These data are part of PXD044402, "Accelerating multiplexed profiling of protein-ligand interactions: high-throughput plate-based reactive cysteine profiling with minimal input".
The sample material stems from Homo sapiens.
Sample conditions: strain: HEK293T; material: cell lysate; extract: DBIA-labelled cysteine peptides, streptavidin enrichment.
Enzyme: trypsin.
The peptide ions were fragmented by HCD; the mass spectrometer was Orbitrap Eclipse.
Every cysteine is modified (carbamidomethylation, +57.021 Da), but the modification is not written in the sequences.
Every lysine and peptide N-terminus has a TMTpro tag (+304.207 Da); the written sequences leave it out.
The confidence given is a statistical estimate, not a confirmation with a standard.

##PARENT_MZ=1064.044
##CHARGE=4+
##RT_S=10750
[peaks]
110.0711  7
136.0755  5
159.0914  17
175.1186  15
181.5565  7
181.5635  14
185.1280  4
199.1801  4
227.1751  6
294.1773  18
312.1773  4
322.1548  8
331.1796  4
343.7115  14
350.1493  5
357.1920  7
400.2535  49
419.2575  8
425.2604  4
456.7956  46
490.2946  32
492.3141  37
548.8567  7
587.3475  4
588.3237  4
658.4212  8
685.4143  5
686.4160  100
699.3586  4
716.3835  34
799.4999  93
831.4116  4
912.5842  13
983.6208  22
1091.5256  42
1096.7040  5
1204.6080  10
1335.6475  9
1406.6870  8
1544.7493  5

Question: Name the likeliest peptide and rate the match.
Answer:
- NAPVLLALLGIWYINCFGCETHAMLPYDQYLHR	very strong

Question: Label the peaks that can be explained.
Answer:
* 110.07 = imm. H
* 136.08 = imm. Y
* 159.09 = imm. W
* 175.12 = y1
* 185.13 = int. LA
* 199.18 = int. LL-CO
* 227.18 = int. LL
* 312.18 = y2
* 322.15 = int. WY-CO
* 350.15 = int. WY
* 357.19 = int. GIW
* 419.26 = b1
* 425.26 = y3
* 490.29 = b2
* 587.35 = b3
* 588.32 = y4
* 658.42 = a4
* 686.42 = b4
* 699.36 = y5-NH3
* 716.38 = y5
* 799.50 = b5
* 831.41 = y6
* 912.58 = b6
* 983.62 = b7
* 1091.53 = y8
* 1096.70 = b8
* 1204.61 = y9
* 1335.65 = y10
* 1406.69 = y11

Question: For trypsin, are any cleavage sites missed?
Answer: No, none.

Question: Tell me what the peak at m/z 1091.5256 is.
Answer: m/z 1091.5256 is y8: the last 8 residues (PYDQYLHR), charge 1+.

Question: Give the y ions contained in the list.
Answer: y1, y2, y3, y4, y5, y6, y8, y9, y10 and y11.